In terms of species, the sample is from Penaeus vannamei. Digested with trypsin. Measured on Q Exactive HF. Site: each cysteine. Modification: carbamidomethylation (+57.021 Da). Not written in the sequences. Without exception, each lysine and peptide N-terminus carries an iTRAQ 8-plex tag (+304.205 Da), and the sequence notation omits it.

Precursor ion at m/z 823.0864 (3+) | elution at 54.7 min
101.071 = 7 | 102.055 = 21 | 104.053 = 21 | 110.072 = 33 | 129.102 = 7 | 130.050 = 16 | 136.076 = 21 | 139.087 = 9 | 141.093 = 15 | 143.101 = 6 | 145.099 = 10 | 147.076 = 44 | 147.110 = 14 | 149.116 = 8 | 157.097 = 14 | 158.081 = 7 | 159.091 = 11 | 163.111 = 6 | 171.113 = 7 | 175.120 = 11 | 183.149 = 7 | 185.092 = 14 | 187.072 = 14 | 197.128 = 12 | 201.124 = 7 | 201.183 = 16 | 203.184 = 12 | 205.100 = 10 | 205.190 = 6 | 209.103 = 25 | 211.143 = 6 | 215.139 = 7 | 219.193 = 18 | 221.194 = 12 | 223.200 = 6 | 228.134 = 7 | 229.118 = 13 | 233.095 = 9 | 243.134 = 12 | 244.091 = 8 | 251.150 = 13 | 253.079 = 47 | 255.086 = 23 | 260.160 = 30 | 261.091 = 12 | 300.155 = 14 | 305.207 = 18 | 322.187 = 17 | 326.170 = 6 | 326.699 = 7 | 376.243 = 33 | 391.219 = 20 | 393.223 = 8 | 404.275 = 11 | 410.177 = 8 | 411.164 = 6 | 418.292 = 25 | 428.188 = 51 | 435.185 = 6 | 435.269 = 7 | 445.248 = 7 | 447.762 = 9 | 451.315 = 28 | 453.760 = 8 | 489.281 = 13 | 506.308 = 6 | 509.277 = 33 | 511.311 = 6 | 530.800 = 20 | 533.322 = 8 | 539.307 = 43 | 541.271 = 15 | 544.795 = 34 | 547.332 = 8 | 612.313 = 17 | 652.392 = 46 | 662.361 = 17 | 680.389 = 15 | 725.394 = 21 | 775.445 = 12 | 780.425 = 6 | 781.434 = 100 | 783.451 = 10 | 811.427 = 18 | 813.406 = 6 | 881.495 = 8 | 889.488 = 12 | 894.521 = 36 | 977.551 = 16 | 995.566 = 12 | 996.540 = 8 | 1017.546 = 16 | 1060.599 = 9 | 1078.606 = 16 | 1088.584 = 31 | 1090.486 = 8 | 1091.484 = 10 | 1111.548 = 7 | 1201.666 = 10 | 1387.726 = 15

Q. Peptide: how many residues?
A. The peptide has 20 residues.

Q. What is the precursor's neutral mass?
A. Neutral mass = 3 × (m/z − 1.00728) = 2466.237 Da.

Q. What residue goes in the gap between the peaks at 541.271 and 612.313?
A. Gap: 71.042 | Match: alanine (A) | Residue mass: 71.037

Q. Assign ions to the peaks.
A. y4 (428.188); y5 +I (541.271); y6 +A (612.313); y7 +L (725.394); y9 +GV (881.495); y11 +DD (1111.548); b1 +A (376.243); b2 +Y (539.307); b3 +I (652.392); b4 +E (781.434); b5 +I (894.521); b6 +T (995.566); y4-H2O (410.177); y4-NH3 (411.164); b6-H2O (977.551); b7-H2O (1078.606); a2 (511.311); internal AIH (322.187); internal AIHA (393.223); internal LAIH (435.269); E immonium (102.055); M immonium (104.053); H immonium (110.072); Y immonium (136.076)

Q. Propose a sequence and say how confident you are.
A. {"AYIEITTMEDDGVLAIHANS": "firm, 99%"}

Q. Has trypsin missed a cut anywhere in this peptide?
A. No missed sites.

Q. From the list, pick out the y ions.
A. y4, y5, y6, y7, y9 and y11.

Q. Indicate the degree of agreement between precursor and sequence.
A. The m/z calculates to 823.0824, so the error is +4.8 ppm.

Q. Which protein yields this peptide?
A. Alpha-amylase (Q26193), residues 491 to 510 (other genes whose proteins hold it: 3).